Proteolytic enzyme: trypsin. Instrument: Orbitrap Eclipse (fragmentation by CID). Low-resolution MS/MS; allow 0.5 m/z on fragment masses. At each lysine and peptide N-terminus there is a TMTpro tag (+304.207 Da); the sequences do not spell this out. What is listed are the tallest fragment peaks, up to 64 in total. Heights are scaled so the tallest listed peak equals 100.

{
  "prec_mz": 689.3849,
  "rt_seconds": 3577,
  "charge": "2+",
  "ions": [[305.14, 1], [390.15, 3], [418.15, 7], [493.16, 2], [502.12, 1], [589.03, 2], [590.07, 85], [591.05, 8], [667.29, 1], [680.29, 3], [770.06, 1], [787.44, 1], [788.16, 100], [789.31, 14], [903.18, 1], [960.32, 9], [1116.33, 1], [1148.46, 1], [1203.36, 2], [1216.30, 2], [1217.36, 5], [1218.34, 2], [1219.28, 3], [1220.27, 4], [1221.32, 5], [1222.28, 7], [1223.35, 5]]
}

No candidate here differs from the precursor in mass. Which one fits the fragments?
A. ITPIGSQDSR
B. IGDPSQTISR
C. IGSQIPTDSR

The answer is B. How many b and y ions does each candidate match? 4 for A, 7 for B and 5 for C.

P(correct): 99%
Fragment ions:
- a1+, 390.15
- b1+, 418.15
- b3+, 590.07
- b3+ 13C, 591.05
- prec-H2O++, 680.29
- y7+, 788.16
- y7+ 13C, 789.31
- y9+, 960.32
- b8+, 1116.33
- b9+, 1203.36